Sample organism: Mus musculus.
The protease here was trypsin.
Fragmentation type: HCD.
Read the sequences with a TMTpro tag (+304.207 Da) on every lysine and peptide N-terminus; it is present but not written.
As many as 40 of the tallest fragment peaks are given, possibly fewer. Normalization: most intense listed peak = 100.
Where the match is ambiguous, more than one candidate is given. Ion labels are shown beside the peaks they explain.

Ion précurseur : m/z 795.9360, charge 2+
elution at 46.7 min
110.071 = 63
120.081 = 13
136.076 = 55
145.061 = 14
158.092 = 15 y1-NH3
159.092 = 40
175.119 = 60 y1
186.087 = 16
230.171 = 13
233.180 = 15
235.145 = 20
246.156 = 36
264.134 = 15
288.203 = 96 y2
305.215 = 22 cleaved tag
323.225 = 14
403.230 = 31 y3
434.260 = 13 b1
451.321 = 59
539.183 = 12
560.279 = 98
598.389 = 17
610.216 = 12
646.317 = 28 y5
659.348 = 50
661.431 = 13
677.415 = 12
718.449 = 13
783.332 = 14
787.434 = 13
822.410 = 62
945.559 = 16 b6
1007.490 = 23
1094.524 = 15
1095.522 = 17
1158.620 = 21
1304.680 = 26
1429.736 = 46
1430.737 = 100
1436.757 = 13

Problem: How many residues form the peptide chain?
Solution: Residue count: 11.

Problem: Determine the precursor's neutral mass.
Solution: 1589.857 Da, i.e. (m/z − 1.00728) × 2.

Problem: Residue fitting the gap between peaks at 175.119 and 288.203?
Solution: The interval measures 113.084 and matches leucine or isoleucine (L/I), residue mass 113.084.

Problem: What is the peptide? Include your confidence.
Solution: ELLGLDQDDLR
P(correct): 99%